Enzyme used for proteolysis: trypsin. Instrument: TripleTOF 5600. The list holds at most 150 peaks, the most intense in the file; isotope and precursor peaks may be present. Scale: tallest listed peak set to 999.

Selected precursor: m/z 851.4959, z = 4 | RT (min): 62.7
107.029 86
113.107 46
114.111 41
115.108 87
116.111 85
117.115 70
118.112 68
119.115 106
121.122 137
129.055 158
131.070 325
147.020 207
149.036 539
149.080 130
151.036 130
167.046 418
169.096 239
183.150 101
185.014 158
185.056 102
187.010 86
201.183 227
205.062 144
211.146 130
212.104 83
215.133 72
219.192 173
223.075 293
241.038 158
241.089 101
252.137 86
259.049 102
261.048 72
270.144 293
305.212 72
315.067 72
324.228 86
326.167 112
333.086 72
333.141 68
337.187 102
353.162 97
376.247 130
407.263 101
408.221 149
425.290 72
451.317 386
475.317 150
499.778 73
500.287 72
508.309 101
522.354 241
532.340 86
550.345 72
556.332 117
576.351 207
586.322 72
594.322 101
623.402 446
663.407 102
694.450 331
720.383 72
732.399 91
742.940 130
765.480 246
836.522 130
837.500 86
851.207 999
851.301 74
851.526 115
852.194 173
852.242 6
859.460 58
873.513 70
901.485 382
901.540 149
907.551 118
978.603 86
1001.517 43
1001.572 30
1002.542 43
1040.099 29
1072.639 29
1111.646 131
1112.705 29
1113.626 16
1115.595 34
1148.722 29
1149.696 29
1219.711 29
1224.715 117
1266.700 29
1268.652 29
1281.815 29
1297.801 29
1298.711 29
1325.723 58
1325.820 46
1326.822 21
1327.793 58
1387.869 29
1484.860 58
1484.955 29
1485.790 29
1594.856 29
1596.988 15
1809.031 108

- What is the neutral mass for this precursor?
  3401.954 Da, where the mass equals 4 times (m/z − 1.00728).

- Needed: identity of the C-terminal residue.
  The residue is lysine (K).

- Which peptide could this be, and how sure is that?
  * [+304.2054]-AVTPPMPLLTPATPGGLPPAAAVAAAAATAK[+304.2054]	99%

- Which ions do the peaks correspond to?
  451.32 is y_1, 522.35 is y_2, 623.40 is y_3, 694.45 is y_4, 765.48 is y_5, 836.52 is y_6, 907.55 is y_7, 978.60 is y_8, 1219.71 is y_11, 1484.86 is y_14, 742.94 is y_14 2+, 1809.03 is y_18, 376.25 is b_1, 475.32 is b_2, 1111.65 is b_8, 1224.72 is b_9, 212.10 is internal PGG, 270.14 is internal TPA, 324.23 is internal PLL, 337.19 is internal PPAA, 408.22 is internal PPAAA, 305.21 is tag ion, 113.11 is reporter ion, 114.11 is reporter ion, 115.11 is reporter ion, 116.11 is reporter ion, 117.12 is reporter ion, 118.11 is reporter ion, 119.12 is reporter ion, 121.12 is reporter ion

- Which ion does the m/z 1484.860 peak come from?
  m/z 1484.860 is assigned as y_14, that is, the last 14 residues (PPAAAVAAAAATAK), charge 1+.